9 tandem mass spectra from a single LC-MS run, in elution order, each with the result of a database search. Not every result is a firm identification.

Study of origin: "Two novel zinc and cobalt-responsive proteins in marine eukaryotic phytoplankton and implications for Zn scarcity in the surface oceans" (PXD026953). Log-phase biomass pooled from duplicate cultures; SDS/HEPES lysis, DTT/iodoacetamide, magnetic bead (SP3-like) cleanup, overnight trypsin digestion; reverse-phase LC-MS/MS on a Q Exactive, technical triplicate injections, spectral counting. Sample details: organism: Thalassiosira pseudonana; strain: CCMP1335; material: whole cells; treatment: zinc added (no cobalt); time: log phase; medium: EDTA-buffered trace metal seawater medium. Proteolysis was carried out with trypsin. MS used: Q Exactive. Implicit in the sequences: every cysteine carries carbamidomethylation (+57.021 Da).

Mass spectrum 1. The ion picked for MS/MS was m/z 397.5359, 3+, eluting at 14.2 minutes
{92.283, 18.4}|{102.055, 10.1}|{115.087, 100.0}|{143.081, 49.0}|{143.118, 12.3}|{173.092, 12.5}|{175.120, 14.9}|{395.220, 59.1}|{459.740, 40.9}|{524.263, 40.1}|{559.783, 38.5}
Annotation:
y1 +R: 175.120
y7++: 395.220
y8++ +E: 459.740
y9++ +E: 524.263
y10++ +A: 559.783
b2 +AA: 143.081
a2: 115.087
internal AT: 173.092
immonium E: 102.055
Candidate: AAEEAATTNRR picked at isotope +1
Conf.: 99%

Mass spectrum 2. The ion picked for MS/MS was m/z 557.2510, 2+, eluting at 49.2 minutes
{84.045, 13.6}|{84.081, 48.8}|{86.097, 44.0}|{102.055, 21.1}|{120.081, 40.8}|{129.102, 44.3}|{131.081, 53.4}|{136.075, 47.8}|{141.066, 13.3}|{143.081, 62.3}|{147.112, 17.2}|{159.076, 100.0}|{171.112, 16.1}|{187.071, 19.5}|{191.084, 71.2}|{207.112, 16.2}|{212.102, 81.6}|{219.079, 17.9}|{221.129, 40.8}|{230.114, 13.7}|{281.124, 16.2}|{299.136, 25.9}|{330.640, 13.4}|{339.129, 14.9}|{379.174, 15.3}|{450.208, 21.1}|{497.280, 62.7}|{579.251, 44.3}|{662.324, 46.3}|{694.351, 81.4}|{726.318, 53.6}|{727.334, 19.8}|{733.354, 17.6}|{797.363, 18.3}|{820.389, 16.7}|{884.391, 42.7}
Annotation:
y3 +GM(ox)R: 379.174
y4 +A: 450.208
y5 +E: 579.251
y6 +F: 726.318
y7 +A: 797.363
y8 +S: 884.391
b2 +AS: 159.076
b3 +A: 230.114
y5-H2O++: 281.124
y6-CH4SO: 662.324
y8-CH4SO: 820.389
b2-H2O: 141.066
b3-H2O: 212.102
b4-H2O: 299.136
a2: 131.081
immonium E-H2O: 84.045
immonium E: 102.055
immonium F: 120.081
Candidate: ASASAFEAGM(ox)R
Conf.: 99%

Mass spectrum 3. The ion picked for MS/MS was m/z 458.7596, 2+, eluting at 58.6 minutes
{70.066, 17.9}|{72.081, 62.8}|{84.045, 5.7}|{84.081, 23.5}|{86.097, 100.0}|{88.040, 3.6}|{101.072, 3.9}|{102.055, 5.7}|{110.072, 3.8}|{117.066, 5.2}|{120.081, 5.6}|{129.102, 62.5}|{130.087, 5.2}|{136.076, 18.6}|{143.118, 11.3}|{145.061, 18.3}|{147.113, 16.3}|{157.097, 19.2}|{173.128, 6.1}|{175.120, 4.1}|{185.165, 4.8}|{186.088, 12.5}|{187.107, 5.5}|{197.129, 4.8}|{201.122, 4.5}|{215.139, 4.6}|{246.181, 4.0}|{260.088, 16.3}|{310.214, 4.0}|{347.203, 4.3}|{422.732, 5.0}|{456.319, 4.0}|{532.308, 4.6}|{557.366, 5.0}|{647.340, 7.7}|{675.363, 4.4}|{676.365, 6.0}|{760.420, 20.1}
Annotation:
y1 +K: 147.113
y2 +V: 246.181
y4 +PL: 456.319
y5 +T: 557.366
b2 +SG: 145.061
b3 +D: 260.088
y1-H2O: 129.102
y1-NH3: 130.087
a2: 117.066
internal VT-CO: 173.128
internal VT: 201.122
internal PLV: 310.214
immonium P: 70.066
immonium V: 72.081
immonium K-NH3: 84.081
immonium L/I: 86.097
immonium D: 88.040
Candidate: SGDVTPLVK picked at isotope +1
Conf.: 99%

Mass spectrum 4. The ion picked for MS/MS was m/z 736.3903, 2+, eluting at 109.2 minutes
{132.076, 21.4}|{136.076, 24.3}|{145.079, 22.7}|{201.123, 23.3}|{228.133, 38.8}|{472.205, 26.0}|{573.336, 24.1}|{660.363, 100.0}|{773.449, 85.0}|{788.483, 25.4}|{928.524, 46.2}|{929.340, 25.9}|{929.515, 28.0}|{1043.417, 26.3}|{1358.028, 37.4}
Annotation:
y5: 573.336
y6 +S: 660.363
y7 +I: 773.449
b2 +LN: 228.133
b4 +ED: 472.205
internal IS: 201.123
Candidate: LNEDNIISPTLSR
Conf.: 90%

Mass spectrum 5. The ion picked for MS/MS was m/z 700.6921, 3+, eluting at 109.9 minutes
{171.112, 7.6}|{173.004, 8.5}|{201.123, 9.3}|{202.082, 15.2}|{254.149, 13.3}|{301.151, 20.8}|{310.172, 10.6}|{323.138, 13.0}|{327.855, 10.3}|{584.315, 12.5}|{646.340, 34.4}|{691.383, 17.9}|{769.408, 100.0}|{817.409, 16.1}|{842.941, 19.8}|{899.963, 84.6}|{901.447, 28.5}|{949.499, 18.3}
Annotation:
y14++: 769.408
y15++ +F: 842.941
y16++ +N: 899.963
y17++ +V: 949.499
b2 +NS: 202.082
b3 +V: 301.151
internal SL: 201.123
Candidate: NSVNFPSASLPNRPENSIR picked at isotope +1
Conf.: 60%

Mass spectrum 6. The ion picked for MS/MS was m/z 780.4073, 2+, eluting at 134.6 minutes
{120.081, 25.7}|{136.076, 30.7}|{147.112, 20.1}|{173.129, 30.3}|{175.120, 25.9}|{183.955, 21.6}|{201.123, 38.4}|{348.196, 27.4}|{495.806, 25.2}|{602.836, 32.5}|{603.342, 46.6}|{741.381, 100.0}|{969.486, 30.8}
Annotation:
y1 +K: 147.112
y7: 741.381
y9 +DL: 969.486
b2 +TV: 201.123
b3 +F: 348.196
a2: 173.129
immonium F: 120.081
Candidate: TVFLEDLPPEEAAK picked at isotope +1
Conf.: 90%

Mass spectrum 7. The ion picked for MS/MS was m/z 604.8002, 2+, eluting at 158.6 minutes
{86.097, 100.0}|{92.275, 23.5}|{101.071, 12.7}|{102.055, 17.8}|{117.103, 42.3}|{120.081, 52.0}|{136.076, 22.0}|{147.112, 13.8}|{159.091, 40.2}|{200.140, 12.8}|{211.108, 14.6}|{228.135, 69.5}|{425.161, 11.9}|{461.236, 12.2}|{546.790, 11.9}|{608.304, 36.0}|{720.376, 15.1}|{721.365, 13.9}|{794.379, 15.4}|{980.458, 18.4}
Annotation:
y1 +K: 147.112
y5: 461.236
y6 +F: 608.304
y7 +W: 794.379
y8 +W: 980.458
b2 +VQ: 228.135
b2-NH3: 211.108
a2: 200.140
immonium Q: 101.071
immonium F: 120.081
immonium W: 159.091
Candidate: VQWWFGDAAK picked at isotope +1
Conf.: 99%

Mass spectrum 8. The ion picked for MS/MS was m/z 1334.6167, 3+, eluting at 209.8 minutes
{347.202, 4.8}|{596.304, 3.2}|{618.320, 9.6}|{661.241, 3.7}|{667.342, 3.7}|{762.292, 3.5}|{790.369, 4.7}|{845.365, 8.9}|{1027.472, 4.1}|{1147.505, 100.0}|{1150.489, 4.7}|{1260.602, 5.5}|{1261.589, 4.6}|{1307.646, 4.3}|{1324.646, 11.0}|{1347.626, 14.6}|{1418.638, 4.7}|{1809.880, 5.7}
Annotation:
y3 +ATR: 347.202
y6 +AAE: 618.320
y8 +GD: 790.369
y11 +PEM: 1147.505
y12 +I: 1260.602
y13 +S: 1347.626
y14 +A: 1418.638
b6: 596.304
b7 +A: 667.342
b13: 1324.646
b18: 1809.880
Candidate: EANPALATELENAVADVTPSAEEM(ox)LASIPEMGDAAEATR picked at isotope +1
Conf.: 50%
Alternative assignments: EANPALATELEN(deam)AVADVTPSAEEM(ox)LASIPEMGDAAEATR [30%]
The 1 Da shift has two readings: isotope or deamidation.

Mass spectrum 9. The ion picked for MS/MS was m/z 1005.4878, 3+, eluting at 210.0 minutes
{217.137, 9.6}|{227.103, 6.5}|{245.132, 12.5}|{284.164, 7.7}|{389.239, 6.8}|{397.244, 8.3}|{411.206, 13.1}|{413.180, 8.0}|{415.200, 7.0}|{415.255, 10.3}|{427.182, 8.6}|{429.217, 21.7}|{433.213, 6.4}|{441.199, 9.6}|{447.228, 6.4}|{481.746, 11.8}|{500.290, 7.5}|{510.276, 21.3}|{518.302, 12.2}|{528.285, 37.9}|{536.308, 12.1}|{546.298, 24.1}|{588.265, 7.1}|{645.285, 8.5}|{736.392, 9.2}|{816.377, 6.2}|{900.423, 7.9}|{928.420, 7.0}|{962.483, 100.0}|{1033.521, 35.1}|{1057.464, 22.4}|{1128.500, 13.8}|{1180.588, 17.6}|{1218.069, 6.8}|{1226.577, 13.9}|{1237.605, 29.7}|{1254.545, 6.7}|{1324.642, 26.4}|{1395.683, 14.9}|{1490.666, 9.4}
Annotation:
y3 +LEK: 389.239
y4 +F: 536.308
y6 +AE: 736.392
y8 +PE: 962.483
y8++: 481.746
y9 +A: 1033.521
y10 +F: 1180.588
y11 +G: 1237.605
y12 +S: 1324.642
y13 +A: 1395.683
b2 +LM: 245.132
b4 +TT: 447.228
b5 +V: 546.298
y4-H2O: 518.302
b4-H2O: 429.217
b5-H2O: 528.285
a2: 217.137
internal PE: 227.103
internal PEAE: 427.182
internal MTTV: 433.213
internal PLDD: 441.199
internal PLDDF: 588.265
internal PLDDFG: 645.285
Candidate: LMTTVPLDDFGPW(ox)EASGFAPEAEFLEK picked at isotope +1
Conf.: 55%
Alternative assignments: LMTTVP(ox)LDDFGPWEASGFAPEAEFLEK picked at isotope +1 [15%]; LMTTVPLDDFGP(ox)WEASGFAPEAEFLEK picked at isotope +1 [15%]
Localization is not certain.